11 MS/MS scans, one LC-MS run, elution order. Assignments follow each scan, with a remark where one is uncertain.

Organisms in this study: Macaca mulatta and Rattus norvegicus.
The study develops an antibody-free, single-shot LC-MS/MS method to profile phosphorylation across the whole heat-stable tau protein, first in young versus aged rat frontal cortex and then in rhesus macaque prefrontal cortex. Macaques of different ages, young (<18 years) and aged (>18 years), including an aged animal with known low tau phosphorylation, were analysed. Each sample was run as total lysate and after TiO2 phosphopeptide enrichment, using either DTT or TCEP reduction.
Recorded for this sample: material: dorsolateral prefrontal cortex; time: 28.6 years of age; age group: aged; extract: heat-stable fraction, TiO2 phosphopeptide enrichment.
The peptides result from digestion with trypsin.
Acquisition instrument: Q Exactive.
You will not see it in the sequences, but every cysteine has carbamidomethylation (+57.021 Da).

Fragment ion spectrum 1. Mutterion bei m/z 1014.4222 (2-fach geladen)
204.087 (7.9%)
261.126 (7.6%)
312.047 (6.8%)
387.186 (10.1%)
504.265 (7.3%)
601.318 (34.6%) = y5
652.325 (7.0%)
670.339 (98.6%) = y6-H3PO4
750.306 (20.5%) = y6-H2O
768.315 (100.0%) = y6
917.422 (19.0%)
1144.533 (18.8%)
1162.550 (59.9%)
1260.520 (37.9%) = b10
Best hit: NIEDDPKMMWS[+79.9663]M[+15.9949]HVAK [35%] or NIEDDPKMM[+15.9949]WS[+79.9663]MHVAK [10%] or NIEDDPKM[+15.9949]MWS[+79.9663]MHVAK [10%]

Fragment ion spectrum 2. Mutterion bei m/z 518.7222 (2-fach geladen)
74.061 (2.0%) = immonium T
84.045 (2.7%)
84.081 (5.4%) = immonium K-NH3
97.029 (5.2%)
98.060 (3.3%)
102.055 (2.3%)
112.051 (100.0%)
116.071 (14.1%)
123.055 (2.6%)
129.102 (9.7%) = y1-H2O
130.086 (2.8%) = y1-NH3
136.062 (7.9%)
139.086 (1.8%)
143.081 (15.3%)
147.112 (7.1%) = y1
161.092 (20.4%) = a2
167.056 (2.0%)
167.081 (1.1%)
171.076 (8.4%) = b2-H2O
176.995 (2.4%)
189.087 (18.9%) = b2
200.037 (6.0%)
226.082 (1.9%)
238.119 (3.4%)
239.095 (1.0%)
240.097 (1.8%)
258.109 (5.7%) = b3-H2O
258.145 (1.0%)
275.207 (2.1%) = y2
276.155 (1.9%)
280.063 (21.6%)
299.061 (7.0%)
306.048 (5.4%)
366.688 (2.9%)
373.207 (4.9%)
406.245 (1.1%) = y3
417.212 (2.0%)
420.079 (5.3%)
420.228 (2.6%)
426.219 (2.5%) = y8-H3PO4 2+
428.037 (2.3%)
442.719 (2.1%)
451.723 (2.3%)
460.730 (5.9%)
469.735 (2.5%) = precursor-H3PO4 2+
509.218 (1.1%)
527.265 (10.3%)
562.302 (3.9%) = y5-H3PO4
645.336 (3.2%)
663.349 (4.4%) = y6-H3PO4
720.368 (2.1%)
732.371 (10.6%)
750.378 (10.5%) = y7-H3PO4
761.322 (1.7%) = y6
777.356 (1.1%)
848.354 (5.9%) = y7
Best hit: STSTSS[+79.9663]MKK [45%] or STSTS[+79.9663]SMKK [40%] or STST[+79.9663]SSMKK [15%]

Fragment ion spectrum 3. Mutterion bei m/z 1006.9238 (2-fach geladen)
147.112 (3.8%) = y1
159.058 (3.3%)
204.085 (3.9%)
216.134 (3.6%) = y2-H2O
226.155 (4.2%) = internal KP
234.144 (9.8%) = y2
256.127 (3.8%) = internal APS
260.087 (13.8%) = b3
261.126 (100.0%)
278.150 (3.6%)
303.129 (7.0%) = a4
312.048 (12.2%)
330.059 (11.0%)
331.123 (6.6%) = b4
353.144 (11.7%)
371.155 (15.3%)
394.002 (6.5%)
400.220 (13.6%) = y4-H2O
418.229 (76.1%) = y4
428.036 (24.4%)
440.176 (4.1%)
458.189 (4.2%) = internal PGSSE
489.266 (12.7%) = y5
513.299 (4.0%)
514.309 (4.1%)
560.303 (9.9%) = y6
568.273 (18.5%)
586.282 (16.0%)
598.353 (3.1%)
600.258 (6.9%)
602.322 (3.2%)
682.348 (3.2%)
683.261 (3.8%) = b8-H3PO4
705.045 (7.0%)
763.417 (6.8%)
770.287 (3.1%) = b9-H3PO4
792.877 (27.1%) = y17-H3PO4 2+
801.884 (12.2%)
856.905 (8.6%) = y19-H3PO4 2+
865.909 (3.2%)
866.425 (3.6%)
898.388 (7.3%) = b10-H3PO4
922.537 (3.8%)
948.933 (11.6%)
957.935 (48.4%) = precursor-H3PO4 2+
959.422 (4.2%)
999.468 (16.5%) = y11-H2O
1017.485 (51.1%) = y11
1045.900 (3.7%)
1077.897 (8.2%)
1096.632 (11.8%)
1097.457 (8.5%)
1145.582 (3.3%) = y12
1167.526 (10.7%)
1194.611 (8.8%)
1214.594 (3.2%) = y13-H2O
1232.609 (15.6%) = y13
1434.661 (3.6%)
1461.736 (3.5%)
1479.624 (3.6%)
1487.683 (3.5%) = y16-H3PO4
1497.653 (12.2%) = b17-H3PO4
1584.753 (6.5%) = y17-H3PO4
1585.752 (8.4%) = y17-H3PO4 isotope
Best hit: SDGAPAS[+79.9663]DSKPGSSEAAPSSK [90%] or SDGAPASDS[+79.9663]KPGSSEAAPSSK [5%]
PTMs: phosphorylation on S7
Monoisotopic mass: 2011.8372 Da

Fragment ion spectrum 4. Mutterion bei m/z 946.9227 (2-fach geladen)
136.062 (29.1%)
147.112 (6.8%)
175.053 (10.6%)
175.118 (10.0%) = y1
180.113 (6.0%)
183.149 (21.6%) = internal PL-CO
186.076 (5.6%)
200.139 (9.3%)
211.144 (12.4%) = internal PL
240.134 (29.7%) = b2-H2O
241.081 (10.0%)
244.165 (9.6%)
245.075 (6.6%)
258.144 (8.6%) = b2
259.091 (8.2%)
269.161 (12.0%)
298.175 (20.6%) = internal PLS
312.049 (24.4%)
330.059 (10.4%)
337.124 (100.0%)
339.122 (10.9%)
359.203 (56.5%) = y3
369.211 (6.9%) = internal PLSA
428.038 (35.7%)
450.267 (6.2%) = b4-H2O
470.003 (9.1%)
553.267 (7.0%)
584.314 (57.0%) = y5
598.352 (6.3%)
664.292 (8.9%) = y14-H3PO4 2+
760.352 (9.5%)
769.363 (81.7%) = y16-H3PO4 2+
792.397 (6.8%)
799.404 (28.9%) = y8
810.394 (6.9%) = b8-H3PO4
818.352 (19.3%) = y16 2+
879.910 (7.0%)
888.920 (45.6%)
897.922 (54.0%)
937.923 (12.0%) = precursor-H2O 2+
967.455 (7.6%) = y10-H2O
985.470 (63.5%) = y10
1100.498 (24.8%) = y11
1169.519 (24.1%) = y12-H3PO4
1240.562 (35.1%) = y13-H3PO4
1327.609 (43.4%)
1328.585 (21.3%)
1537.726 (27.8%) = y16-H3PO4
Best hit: EKPLSAS[+79.9663]DGEGGTPQPSR [90%] or EKPLS[+79.9663]ASDGEGGTPQPSR [5%]
PTMs: phosphorylation on S7
Monoisotopic mass: 1891.8313 Da

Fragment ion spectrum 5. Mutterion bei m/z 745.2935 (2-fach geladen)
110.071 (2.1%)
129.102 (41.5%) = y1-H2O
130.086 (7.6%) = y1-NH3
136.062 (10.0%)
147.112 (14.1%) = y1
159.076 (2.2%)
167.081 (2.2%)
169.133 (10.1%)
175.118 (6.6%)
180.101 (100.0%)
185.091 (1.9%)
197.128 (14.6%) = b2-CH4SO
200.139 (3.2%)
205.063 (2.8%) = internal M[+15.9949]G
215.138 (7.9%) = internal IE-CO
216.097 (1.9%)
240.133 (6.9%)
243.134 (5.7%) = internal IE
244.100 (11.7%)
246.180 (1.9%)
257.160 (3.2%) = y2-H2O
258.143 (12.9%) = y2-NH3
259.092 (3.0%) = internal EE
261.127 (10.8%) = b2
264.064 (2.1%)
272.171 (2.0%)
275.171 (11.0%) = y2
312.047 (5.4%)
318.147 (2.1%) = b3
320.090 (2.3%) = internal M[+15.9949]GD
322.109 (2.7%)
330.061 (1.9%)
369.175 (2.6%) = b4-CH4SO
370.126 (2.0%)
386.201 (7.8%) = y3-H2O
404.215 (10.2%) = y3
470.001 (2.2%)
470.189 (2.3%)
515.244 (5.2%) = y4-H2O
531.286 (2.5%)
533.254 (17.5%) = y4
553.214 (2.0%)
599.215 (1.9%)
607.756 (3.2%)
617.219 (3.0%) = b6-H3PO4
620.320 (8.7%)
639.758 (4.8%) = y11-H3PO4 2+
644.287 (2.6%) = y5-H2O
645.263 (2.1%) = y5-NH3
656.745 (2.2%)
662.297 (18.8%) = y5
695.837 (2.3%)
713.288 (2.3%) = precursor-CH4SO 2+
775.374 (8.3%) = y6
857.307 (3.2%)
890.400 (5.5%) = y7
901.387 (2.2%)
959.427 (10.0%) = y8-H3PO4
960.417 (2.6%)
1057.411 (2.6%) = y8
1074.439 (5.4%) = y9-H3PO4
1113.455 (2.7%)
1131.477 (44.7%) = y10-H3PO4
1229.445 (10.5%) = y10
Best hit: LM[+15.9949]GDS[+79.9663]DIEEEQK [99%]
PTMs: oxidation on M2 and phosphorylation on S5
Monoisotopic mass: 1488.5691 Da

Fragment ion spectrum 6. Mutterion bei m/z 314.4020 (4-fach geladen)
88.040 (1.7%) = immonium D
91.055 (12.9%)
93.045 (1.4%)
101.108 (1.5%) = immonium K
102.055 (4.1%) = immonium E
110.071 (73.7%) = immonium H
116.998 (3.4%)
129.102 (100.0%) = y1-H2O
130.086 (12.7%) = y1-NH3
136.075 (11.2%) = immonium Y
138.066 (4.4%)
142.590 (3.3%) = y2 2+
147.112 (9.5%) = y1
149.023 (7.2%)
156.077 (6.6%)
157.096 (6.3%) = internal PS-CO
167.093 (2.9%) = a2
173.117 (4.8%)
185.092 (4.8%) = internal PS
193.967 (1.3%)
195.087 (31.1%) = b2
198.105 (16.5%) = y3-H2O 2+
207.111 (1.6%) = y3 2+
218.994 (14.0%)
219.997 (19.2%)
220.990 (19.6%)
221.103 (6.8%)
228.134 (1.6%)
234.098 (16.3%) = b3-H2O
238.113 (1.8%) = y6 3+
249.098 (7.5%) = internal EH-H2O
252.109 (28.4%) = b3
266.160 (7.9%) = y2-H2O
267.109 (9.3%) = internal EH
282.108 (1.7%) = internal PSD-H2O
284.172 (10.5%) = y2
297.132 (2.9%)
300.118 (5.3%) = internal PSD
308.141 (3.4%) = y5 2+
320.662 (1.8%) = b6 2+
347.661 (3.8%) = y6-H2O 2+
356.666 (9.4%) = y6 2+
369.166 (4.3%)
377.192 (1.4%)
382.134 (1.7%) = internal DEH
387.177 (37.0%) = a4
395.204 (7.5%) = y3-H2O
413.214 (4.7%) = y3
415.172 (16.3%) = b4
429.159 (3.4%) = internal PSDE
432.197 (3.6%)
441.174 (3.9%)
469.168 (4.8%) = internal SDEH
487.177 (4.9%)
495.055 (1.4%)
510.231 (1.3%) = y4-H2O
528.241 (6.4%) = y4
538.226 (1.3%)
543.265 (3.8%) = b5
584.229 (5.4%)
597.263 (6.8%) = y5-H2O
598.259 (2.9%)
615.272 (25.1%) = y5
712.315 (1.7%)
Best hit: HGGYKPSDEHK [99%]
PTMs: none
Monoisotopic mass: 1253.5789 Da

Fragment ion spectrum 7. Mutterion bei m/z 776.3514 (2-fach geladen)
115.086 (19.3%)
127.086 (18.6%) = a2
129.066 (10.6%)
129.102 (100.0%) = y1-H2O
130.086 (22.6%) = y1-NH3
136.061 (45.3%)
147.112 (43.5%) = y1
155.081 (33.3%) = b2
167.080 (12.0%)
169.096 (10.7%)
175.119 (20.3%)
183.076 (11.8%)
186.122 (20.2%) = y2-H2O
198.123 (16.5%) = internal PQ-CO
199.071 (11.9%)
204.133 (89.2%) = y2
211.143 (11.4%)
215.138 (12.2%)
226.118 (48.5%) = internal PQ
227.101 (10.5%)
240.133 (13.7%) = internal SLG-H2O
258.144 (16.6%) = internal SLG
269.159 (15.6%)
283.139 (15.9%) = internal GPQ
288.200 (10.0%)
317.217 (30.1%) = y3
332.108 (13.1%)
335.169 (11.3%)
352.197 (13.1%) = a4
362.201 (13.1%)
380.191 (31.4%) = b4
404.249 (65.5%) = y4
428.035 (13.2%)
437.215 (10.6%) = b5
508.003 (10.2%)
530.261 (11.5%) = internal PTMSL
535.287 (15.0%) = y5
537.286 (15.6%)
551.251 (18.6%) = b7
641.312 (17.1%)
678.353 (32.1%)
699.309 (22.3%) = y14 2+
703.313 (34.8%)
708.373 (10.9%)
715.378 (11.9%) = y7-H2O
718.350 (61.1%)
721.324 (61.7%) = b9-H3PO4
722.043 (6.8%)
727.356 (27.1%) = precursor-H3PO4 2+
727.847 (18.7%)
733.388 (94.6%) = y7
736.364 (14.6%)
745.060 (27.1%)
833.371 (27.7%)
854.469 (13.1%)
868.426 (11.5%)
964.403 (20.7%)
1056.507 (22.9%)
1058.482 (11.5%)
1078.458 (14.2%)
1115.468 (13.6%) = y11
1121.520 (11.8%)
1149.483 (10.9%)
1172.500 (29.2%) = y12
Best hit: PGPQGGGS[+79.9663]TPTMSLGK [55%] or PGPQGGGST[+79.9663]PTMSLGK [40%]

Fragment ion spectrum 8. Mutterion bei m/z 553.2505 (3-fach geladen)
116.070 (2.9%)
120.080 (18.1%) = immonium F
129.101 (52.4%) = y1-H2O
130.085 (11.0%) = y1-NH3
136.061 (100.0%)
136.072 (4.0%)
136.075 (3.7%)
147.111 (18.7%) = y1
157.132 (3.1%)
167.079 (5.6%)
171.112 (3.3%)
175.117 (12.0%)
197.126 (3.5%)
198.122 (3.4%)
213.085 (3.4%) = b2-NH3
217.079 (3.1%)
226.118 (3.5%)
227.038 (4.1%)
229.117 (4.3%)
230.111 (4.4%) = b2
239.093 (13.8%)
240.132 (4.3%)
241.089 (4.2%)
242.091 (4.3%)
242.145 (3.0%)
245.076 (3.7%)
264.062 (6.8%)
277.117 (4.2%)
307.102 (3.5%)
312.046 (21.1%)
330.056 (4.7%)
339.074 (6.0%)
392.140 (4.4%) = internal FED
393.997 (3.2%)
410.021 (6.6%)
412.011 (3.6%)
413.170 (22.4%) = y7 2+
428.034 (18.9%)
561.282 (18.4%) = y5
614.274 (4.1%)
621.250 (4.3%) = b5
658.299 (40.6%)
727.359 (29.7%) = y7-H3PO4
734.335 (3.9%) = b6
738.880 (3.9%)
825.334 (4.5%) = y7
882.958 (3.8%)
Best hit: TQFEDLVPS[+79.9663]PTSEK [90%]
PTMs: phosphorylation on S9
Monoisotopic mass: 1656.7284 Da

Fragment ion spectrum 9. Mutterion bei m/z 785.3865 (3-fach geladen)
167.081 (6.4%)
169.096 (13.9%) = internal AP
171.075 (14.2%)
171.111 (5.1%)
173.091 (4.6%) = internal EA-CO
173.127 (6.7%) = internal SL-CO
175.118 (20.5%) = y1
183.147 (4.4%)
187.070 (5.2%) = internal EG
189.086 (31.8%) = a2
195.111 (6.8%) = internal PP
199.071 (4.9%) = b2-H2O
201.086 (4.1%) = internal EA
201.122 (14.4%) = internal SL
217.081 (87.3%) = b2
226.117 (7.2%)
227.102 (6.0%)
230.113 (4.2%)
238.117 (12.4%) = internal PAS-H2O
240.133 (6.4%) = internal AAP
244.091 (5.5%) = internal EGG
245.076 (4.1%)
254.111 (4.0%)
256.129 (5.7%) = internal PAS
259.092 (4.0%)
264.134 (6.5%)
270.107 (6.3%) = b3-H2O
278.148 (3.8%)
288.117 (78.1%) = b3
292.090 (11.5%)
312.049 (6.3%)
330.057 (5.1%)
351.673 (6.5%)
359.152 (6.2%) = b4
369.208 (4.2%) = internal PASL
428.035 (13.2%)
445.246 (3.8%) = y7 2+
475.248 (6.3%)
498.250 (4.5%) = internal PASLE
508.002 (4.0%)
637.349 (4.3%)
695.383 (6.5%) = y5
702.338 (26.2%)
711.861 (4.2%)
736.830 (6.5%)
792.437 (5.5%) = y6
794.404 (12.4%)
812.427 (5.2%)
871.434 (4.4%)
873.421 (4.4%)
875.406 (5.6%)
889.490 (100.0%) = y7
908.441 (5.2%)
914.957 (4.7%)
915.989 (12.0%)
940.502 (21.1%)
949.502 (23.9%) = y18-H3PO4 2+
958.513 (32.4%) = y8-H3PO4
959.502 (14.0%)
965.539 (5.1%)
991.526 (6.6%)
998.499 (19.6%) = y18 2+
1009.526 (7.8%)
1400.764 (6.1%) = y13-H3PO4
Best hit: SEAAPASLEGGSLKS[+79.9663]PPPFLYR [85%]
PTMs: phosphorylation on S15
Monoisotopic mass: 2353.1355 Da

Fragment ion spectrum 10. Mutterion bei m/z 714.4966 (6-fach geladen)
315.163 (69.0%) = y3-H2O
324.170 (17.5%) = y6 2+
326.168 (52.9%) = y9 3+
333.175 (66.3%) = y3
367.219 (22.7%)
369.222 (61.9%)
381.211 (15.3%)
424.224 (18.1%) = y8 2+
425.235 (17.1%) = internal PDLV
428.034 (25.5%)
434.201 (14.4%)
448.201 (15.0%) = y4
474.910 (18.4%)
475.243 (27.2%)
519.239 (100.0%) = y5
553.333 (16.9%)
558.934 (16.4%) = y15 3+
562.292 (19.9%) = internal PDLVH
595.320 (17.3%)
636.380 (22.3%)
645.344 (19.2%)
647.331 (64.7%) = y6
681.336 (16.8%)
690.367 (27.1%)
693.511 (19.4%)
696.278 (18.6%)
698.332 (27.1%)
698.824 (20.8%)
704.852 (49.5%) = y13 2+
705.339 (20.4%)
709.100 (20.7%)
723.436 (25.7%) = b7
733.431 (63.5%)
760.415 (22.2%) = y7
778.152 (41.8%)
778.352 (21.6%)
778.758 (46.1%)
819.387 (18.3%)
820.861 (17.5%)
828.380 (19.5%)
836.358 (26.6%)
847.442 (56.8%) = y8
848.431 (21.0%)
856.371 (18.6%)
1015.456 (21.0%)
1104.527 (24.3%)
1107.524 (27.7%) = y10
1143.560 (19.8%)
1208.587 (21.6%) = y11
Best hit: VAKPDLVHQEAVDKEES[+79.9663]YESSGEHESLTMESLKADEGK [25%] or VAKPDLVHQEAVDKEESYES[+79.9663]SGEHESLTMESLKADEGK [25%] or VAKPDLVHQEAVDKEESYESS[+79.9663]GEHESLTMESLKADEGK [20%] or VAKPDLVHQEAVDKEESYESSGEHES[+79.9663]LTMESLKADEGK [15%]

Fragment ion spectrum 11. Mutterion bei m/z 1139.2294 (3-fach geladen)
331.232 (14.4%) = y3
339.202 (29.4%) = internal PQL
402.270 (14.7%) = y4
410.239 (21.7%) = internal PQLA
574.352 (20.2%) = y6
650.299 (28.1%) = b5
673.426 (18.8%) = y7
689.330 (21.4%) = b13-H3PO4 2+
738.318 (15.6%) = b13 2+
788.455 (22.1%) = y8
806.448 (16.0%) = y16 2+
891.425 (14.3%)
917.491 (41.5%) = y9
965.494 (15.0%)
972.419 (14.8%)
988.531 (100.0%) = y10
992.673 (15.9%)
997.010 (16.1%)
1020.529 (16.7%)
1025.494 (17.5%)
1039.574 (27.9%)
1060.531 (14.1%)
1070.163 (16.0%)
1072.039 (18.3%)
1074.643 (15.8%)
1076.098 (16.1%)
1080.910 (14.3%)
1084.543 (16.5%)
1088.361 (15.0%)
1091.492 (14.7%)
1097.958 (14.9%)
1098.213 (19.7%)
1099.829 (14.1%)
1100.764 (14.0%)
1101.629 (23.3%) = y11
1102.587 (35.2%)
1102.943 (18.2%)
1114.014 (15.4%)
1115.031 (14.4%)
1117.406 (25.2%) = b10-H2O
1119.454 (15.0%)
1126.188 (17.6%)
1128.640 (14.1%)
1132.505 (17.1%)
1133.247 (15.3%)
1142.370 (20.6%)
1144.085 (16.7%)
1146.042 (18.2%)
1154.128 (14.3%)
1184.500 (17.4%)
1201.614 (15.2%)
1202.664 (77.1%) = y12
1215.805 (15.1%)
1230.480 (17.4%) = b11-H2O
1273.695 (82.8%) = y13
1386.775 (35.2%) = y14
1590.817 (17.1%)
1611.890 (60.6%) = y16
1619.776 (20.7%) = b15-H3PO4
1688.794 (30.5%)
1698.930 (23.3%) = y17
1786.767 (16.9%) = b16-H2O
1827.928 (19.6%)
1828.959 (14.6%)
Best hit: RLS[+79.9663]NVSSS[+79.9663]GSINLLESPQLATLAEDVTAALAK [25%] or RLS[+79.9663]NVS[+79.9663]SSGSINLLESPQLATLAEDVTAALAK [20%] or RLS[+79.9663]NVSS[+79.9663]SGSINLLESPQLATLAEDVTAALAK [20%] or RLS[+79.9663]NVSSSGS[+79.9663]INLLESPQLATLAEDVTAALAK [10%]